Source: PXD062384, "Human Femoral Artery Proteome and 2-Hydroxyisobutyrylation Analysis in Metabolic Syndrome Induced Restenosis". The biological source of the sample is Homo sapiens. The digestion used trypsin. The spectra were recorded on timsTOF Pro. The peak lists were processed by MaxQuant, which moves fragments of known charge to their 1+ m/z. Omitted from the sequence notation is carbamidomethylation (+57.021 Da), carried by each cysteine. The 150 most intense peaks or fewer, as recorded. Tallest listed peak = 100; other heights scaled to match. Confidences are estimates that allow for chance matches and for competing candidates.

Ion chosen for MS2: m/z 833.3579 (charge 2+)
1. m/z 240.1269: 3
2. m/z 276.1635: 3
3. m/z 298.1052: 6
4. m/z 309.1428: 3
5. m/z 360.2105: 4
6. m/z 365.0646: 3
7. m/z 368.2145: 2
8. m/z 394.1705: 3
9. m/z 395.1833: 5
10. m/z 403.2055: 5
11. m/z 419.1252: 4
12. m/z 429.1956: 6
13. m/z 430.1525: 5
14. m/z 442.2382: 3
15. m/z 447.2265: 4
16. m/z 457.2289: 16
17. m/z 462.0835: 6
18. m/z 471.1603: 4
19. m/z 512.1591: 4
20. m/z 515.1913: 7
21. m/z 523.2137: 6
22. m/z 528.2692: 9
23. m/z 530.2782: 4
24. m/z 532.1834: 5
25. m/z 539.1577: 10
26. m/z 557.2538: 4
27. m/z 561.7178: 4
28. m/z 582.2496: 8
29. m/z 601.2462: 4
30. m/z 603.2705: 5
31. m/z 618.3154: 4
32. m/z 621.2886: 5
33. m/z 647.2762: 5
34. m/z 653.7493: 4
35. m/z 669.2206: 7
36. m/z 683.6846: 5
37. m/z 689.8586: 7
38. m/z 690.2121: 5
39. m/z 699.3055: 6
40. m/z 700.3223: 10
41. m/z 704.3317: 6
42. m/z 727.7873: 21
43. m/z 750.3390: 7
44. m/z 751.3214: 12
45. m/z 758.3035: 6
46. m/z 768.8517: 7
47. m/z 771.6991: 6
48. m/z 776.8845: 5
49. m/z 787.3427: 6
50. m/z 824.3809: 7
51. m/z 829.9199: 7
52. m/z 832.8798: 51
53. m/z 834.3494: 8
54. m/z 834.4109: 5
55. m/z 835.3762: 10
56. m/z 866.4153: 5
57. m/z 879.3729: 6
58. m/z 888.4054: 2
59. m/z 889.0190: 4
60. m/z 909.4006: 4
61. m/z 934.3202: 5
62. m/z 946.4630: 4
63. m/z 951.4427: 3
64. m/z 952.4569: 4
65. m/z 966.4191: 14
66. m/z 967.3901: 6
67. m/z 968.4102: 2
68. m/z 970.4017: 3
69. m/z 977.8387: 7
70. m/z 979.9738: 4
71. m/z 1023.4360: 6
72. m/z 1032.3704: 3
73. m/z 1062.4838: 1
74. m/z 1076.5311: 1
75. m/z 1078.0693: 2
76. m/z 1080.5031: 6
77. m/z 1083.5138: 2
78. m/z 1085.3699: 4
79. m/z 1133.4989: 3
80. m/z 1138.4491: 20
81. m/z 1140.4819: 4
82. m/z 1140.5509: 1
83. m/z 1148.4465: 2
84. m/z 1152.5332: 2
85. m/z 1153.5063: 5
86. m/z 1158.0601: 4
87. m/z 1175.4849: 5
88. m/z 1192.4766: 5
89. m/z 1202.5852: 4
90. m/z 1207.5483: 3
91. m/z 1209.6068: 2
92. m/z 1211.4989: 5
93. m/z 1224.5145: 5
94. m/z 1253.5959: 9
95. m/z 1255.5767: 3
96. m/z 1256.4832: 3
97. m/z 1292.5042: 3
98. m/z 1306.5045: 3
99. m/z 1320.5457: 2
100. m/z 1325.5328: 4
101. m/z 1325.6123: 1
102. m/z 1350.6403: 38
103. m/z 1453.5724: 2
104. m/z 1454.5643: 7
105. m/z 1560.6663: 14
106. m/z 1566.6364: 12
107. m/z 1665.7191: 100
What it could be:
  VIEN[+0.9840]ADGSEEETDTR (95%)
Modified residues: deamidation on N4; Calculated mass: 1664.7013 Da; Error: -0.0 ppm; Intensity explained: 31%; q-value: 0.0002; Species: Homo sapiens; Residues the ladder does not order: E3-N4, E11-D13, T14-R15
Identified fragments: y2 +TR at 276.1635, y5 +ETD at 621.2886, y6 +E at 750.3390, y7 +E at 879.3729, y8 +S at 966.4191, y9 +G at 1023.4360, y10 +D at 1138.4491, y13 +EN[+0.9840]A at 1453.5724, y14 +I at 1566.6364, b4 at 457.2289, b5 +A at 528.2692, b7 +DG at 700.3223, b8 +S at 787.3427, y5-H2O at 603.2705, y11-NH3 at 1192.4766, y12-H2O at 1306.5045, y12-H2O++ at 653.7493, prec at 1665.7191